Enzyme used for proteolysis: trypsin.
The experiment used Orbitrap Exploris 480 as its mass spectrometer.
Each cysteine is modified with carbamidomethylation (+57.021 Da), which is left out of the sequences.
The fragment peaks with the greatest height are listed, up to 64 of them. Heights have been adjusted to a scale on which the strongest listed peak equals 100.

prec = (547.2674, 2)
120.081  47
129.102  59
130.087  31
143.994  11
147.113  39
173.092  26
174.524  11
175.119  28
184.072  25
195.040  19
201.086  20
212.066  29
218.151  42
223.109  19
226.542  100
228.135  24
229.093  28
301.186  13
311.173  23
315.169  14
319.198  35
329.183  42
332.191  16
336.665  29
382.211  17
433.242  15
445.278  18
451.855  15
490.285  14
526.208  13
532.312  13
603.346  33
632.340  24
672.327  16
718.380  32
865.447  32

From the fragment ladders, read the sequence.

The precursor at m/z 547.2674 with charge 2+ has a neutral mass of 1092.520 Da.

Here is the y series, read from the C-terminus and starting from water plus a proton (19.018):
y1 147.113: +128.095 = K
y2 218.151: +71.038 = A
y3 332.191: +114.040 = N
y4 445.278: +113.087 = L/I
y5 532.312: +87.034 = S
y6 603.346: +71.034 = A
y7 718.380: +115.034 = D
y8 865.447: +147.067 = F
Final y -> MH+: 228.08 = maybe M + P, or N + N; order not shown

The steps fix [gap 228.08]FDASLNAK, where a mass stands for residues that they leave open. L stands for leucine or isoleucine, which have the same mass.

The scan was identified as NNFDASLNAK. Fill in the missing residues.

- NN: calculated 228.086, observed 228.08
Its calculated mass is 1092.520 Da, and the precursor gives 1092.520.

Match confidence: 99%
Marked peaks:
- 120.081: Imm-F
- 129.102: y1-H2O
- 130.087: y1-NH3
- 147.113: y1
- 212.066: b2-NH3
- 218.151: y2
- 229.093: b2
- 315.169: y3-NH3
- 332.191: y3
- 445.278: y4
- 532.312: y5
- 603.346: y6
- 718.380: y7
- 865.447: y8